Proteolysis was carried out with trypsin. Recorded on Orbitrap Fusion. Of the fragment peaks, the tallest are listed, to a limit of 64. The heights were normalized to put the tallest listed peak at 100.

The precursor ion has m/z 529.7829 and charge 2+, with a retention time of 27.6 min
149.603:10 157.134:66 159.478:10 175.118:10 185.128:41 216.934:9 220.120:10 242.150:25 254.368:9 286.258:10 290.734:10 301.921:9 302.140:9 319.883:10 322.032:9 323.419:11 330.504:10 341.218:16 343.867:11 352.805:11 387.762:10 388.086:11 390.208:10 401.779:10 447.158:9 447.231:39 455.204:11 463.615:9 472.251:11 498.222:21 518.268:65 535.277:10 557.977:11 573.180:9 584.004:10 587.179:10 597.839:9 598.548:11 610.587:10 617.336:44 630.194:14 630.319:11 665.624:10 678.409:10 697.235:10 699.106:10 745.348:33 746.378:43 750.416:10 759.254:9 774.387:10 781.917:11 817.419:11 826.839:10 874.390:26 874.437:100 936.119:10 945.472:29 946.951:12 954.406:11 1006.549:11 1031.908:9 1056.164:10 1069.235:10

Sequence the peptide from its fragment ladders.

A precursor at m/z 529.7829 with charge 2+ means a neutral mass of 1057.551 Da.

y ions in order from the C-terminus, measured from water plus a proton (19.018):
y1 175.118: +156.100 = R
y3 390.208: +215.090 = a gap (could be N + T, or Q + S, in either order)
y4 447.231: +57.023 = G
y5 518.268: +71.037 = A
y6 617.336: +99.068 = V
y7 746.378: +129.042 = E
y8 817.419: +71.041 = A
y9 874.437: +57.018 = G
y10 945.472: +71.035 = A
From the last y ion up to MH+: 113.09 = L/I

With a proton (1.007) as the starting point, the b ladder from the N-terminus reads:
b2 185.128: +184.121 = a gap (could be A + L/I, in either order)
b3 242.150: +57.022 = G

These singly charged ions give only part of the sequence: LAGAEVAG[215.090]R. L stands for leucine or isoleucine, which have the same mass.

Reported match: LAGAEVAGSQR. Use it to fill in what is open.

SQ accounts for the 215.090 gap (calc. 215.091).
Peptide mass: 1057.552 Da (calculated).

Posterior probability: 99%
Peak annotations: 157.13 (a2), 175.12 (y1), 185.13 (b2), 242.15 (b3), 390.21 (y3), 447.23 (y4), 518.27 (y5), 617.34 (y6), 746.38 (y7), 817.42 (y8), 874.44 (y9), 945.47 (y10)